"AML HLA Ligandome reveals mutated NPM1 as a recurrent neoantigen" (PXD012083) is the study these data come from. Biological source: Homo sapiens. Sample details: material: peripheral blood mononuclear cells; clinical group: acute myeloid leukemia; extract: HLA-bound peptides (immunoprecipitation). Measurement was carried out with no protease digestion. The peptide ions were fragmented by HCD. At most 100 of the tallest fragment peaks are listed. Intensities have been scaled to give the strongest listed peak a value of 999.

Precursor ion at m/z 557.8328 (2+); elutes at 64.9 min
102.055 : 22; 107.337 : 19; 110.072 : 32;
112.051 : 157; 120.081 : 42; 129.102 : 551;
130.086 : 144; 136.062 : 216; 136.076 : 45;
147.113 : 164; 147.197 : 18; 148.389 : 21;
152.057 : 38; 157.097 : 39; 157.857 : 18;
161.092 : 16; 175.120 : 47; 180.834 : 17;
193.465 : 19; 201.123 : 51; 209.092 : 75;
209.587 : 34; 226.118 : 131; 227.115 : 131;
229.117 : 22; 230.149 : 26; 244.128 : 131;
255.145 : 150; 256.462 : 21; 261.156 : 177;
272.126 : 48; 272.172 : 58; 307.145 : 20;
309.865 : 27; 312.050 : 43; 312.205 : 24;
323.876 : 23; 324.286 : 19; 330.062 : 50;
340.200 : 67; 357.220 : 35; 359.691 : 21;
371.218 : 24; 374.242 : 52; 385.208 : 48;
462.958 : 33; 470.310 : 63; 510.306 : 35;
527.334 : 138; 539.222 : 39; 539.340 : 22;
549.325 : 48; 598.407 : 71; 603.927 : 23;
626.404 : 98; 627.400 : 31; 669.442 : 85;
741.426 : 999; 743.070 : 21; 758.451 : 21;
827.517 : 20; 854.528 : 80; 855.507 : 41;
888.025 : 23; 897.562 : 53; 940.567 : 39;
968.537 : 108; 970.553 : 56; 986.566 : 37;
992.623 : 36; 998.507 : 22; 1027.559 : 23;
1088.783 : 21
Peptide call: SRIIGVDINK - 0.99
Modifications: none; Precursor mass error: +0.4 ppm; Backbone bonds with an ion: 7 of 9; Source protein: Alcohol dehydrogenase class-3 (ADH5, P11766); Position in protein: 217-226; Order taken from the database: S1-I3
Identified fragments: 129.10: y1-18, 130.09: y1-17, 147.11: y1, 157.10: internal GV, 201.12: internal DI-28, 227.12: b2-17, 229.12: internal DI, 244.13: y2-17, 261.16: y2, 272.13: internal GVD, 340.20: b3-17, 357.22: b3, 371.22: b7(2+), 374.24: y3, 385.21: internal IGVD, 470.31: b4, 510.31: b5-17, 527.33: b5, 549.33: precursor-17(2+), 598.41: a6, 626.40: b6, 741.43: b7, 758.45: y7